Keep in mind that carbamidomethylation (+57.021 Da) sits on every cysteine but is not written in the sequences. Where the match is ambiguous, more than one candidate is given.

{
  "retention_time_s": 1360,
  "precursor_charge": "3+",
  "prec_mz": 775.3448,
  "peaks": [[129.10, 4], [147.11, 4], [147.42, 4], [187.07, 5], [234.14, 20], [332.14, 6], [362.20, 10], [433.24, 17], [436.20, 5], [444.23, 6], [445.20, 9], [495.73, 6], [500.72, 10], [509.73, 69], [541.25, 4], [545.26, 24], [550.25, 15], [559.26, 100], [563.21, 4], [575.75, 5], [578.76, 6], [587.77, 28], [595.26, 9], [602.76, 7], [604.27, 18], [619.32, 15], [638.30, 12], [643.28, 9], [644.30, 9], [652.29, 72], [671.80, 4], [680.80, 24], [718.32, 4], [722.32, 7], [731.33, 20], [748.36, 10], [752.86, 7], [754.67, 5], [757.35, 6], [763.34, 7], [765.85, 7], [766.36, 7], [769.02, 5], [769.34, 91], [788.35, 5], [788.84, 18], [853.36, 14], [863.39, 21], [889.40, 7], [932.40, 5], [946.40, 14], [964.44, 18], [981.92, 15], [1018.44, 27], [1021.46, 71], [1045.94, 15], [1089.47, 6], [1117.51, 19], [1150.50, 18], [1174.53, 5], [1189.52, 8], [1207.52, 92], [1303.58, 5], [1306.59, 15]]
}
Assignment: KRDEDSGTEVGEGTDEWAQSK (near certain)
Modifications: none | Elemental formula: C94H146N28O41 | Precursor mass error: -3.2 ppm | Intensity explained: 89% | Order not shown by the fragments: K1-D5
Annotation: 129.10: y1-H2O | 147.11: y1 | 187.07: int(GE) | 234.14: y2 | 362.20: y3 | 433.24: y4 | 436.20: b8-H2O(2+) | 445.20: b8(2+) | 500.72: b9-H2O(2+) | 509.73: b9(2+) | 550.25: b10-H2O(2+) | 559.26: b10(2+) | 575.75: y10(2+) | 578.76: b11-H2O(2+) | 587.77: b11(2+) | 595.26: y11-H2O(2+) | 604.27: y11(2+) | 619.32: y5 | 643.28: b12-H2O(2+) | 644.30: b5 | 652.29: b12(2+) | 671.80: b13-H2O(2+) | 680.80: b13(2+) | 718.32: y13(2+) | 722.32: b14-H2O(2+) | 731.33: b6 | 748.36: y6 | 769.34: parent-H2O(3+) | 788.35: b7 | 788.84: b15(2+) | 853.36: b16(2+) | 863.39: y7 | 889.40: b8 | 946.40: b17(2+) | 964.44: y8 | 981.92: b18(2+) | 1018.44: b9 | 1021.46: y9 | 1045.94: b19(2+) | 1089.47: b20(2+) | 1117.51: b10 | 1150.50: y10 | 1174.53: b11 | 1189.52: y11-H2O | 1207.52: y11 | 1303.58: b12 | 1306.59: y12

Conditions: The sample: run type: standard. Fragmented by HCD. Material: synthetic peptides.